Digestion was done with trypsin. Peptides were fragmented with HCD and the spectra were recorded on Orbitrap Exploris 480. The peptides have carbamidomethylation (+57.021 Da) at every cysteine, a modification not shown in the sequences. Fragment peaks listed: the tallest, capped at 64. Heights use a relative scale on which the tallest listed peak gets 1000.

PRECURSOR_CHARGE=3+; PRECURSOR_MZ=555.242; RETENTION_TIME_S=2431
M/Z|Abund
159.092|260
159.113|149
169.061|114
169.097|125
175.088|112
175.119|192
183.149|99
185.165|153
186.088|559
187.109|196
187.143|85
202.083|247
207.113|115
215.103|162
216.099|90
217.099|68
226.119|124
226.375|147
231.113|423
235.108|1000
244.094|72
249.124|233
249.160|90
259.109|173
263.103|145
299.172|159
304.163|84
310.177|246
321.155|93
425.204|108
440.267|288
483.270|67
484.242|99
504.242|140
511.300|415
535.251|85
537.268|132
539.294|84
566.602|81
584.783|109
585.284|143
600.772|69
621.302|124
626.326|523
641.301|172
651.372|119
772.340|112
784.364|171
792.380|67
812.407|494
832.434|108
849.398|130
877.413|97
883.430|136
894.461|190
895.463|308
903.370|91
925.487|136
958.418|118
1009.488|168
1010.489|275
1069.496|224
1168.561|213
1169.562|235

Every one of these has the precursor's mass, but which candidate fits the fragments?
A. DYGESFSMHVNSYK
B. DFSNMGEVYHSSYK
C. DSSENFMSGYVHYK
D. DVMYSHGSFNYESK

Answer: B, DFSNMGEVYHSSYK. Looking at matched b and y ions, we get 1 for A, 9 for B, 1 for C and 1 for D.

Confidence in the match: confident, 99%
Peak annotations: y2 (310.18); y4 (484.24); y5 (621.30); y6 (784.36); y7 (883.43); y9 (1069.50); y9^2 (535.25); y10^2 (600.77); b2 (263.10); a2 (235.11)
Likely co-fragmented peptide: EFGSVNGDNKPIWMHAEER (4+), giving y1 (175.12); y2 (304.16); y4 (504.24); y5 (641.30); y6 (772.34); y7 (958.42); y9 (1168.56)